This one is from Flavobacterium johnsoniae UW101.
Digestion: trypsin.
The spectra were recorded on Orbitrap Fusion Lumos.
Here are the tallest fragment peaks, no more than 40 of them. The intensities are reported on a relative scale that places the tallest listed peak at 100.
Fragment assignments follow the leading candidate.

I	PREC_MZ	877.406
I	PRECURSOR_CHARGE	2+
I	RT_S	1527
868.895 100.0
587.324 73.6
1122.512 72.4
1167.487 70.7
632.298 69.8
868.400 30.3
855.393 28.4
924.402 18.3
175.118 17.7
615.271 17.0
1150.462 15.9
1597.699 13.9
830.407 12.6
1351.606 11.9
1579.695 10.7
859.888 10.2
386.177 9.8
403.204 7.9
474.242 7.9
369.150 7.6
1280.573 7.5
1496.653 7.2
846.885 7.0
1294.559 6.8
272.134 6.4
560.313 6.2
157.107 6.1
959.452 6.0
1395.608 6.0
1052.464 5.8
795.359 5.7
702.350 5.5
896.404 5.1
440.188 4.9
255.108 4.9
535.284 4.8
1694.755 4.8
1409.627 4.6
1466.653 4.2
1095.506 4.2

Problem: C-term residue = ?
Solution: Arginine (R).

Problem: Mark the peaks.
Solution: [(175.118, "y1 +R"), (403.204, "y4 +GGN"), (474.242, "y5 +A"), (587.324, "y6 +L"), (702.350, "y7 +D"), (830.407, "y8 +Q"), (959.452, "y9 +E"), (1122.512, "y10 +Y"), (1294.559, "y12 +GD"), (1395.608, "y13 +T"), (1496.653, "y14 +T"), (1597.699, "y15 +T"), (632.298, "b6"), (795.359, "b7 +Y"), (924.402, "b8 +E"), (1052.464, "b9 +Q"), (1167.487, "b10 +D"), (1280.573, "b11 +L"), (1351.606, "b12 +A"), (1579.695, "b15 +GGN"), (157.107, "y1-H2O"), (272.134, "y2-NH3"), (386.177, "y4-NH3"), (615.271, "b6-NH3"), (1150.462, "b10-NH3"), (896.404, "a8"), (868.400, "parent-H2O^2"), (868.895, "parent-NH3^2")]

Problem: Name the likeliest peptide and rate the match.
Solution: RTTTGDYEQDLAGGNR
P(correct): 99%

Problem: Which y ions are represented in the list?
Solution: y1, y4, y5, y6, y7, y8, y9, y10, y12, y13, y14 and y15.

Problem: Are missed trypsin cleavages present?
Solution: It contains 1, located after R1.

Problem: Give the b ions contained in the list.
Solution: b6, b7, b8, b9, b10, b11, b12 and b15.

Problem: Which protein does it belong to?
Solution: Protein translocase subunit SecY (secY, A5FN01), residues 251 to 266.